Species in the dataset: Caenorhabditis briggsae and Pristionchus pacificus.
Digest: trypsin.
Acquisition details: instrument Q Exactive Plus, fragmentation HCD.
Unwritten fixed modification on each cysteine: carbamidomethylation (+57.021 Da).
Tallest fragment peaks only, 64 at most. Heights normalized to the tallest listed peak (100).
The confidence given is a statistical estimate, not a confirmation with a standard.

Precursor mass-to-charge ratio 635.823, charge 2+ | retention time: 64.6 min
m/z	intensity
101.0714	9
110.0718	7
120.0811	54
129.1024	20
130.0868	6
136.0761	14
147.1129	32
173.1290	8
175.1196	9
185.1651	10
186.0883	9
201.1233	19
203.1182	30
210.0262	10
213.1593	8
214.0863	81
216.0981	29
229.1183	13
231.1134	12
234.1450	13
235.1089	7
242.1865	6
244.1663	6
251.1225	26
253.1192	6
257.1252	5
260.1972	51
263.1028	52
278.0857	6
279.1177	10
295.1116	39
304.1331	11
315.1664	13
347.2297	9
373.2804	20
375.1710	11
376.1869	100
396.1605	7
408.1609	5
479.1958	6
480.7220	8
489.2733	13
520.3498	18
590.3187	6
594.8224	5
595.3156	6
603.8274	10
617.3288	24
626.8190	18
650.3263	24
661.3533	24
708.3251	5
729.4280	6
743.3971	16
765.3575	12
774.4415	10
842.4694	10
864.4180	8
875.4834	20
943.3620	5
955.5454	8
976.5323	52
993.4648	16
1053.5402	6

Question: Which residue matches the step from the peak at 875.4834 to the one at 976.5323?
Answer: The peaks are 101.0489 apart, matching threonine (T) with residue mass 101.0477.

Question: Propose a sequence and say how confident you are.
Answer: FM[Oxidation]TTIANELSK
Probability: 99%

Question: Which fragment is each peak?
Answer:
imm. F: 120.0811
y1-H2O: 129.1024
y1-NH3: 130.0868
y1: 147.1129
b2-CH4SO: 231.1134
y2: 234.1450
b2: 295.1116
y3: 347.2297
b3: 396.1605
b4-H2O: 479.1958
y5: 590.3187
parent-CH4SO++: 603.8274
b6-CH4SO: 617.3288
parent-H2O++: 626.8190
y6: 661.3533
y7: 774.4415
y8: 875.4834
y9: 976.5323

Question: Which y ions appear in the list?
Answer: y1, y2, y3, y5, y6, y7, y8 and y9.